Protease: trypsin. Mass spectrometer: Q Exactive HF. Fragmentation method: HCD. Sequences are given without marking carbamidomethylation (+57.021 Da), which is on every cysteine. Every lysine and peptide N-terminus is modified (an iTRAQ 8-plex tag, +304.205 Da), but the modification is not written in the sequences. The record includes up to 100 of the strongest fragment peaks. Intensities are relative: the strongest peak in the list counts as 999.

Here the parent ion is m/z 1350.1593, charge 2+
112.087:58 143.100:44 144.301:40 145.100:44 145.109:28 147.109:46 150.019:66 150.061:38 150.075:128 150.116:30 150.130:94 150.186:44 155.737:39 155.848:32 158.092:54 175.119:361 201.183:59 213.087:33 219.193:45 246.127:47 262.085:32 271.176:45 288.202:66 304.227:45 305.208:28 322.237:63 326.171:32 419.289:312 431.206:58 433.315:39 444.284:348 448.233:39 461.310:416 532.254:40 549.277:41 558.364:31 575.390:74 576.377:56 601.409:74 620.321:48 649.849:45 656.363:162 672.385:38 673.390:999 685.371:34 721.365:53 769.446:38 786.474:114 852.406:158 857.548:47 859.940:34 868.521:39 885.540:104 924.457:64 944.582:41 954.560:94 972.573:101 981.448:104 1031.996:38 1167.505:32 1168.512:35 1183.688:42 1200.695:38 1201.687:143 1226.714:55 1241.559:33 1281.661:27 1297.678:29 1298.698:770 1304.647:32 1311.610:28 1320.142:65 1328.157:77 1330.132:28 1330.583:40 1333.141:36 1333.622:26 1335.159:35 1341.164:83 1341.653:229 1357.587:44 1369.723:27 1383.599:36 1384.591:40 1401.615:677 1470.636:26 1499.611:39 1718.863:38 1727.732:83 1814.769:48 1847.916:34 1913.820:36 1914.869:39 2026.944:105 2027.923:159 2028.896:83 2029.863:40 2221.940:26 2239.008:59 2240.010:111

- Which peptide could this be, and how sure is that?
  1) RPDIVSPGGN(deam)AYGEEMTATCLR, 99%

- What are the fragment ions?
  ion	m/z
imm. R-NH3	112.087
y1-NH3+	158.092
y1+	175.119
int(PD)	213.087
int(TC)	262.085
y2-NH3+	271.176
y2+	288.202
int(PDI)	326.171
y3-NH3+	431.206
a1+	433.315
y3+	448.233
b1+	461.310
y4-NH3+	532.254
y4+	549.277
b2+	558.364
y5+	620.321
b3-NH3+	656.363
b3+	673.390
b11++	685.371
y6+	721.365
b4-NH3+	769.446
b4+	786.474
y7+	852.406
a5+	857.548
b14++	859.940
b5-NH3+	868.521
b5+	885.540
b15++	924.457
a6+	944.582
b6-H2O+	954.560
b6+	972.573
y8+	981.448
b17-NH3++	1031.996
y10+	1167.505
y10+ 13C	1168.512
b9+	1183.688
b10-NH3+	1281.661
b10+	1298.698
y11+	1330.583
prec-H2O++	1341.164
prec-NH3++	1341.653
b11+	1369.723
y12-H2O+	1383.599
y12-NH3+	1384.591
y12+	1401.615
y13-NH3+	1499.611
b14+	1718.863
y16+	1727.732
y17+	1814.769
b15+	1847.916
y18+	1913.820
y19+	2026.944
y21-NH3+	2221.940
y21+	2239.008
y21+ 13C	2240.010

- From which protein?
  Allophycocyanin alpha chain (apcA, B0JRU9), residues 62 to 83.